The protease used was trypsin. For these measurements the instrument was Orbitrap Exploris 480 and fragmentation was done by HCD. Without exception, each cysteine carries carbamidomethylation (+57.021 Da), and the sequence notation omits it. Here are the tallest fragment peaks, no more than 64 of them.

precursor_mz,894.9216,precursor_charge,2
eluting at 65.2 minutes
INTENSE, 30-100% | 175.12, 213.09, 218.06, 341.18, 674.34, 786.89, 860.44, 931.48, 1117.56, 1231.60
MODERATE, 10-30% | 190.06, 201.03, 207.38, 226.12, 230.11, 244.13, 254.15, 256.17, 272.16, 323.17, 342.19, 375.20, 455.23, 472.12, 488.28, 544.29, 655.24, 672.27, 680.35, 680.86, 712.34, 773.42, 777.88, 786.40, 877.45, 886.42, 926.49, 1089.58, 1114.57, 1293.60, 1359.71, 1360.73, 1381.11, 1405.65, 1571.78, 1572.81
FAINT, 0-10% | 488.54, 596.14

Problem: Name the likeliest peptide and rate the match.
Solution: GCPDKNWASVGELAER
Conf.: 0.99
Competing matches: nothing close

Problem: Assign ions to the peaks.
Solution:
- 175.12: y1
- 190.06: a2
- 213.09: internal PD
- 218.06: b2
- 244.13: internal DK
- 341.18: internal PDK
- 375.20: y3
- 455.23: internal PDKN
- 488.28: y4
- 672.27: b6
- 674.34: y6
- 680.35: y12 2+
- 712.34: internal PDKNWA
- 777.88: y14-NH3 2+
- 786.40: y14 2+
- 786.89: y14 2+ isotope
- 860.44: y8
- 931.48: y9
- 1117.56: y10
- 1231.60: y11
- 1571.78: y14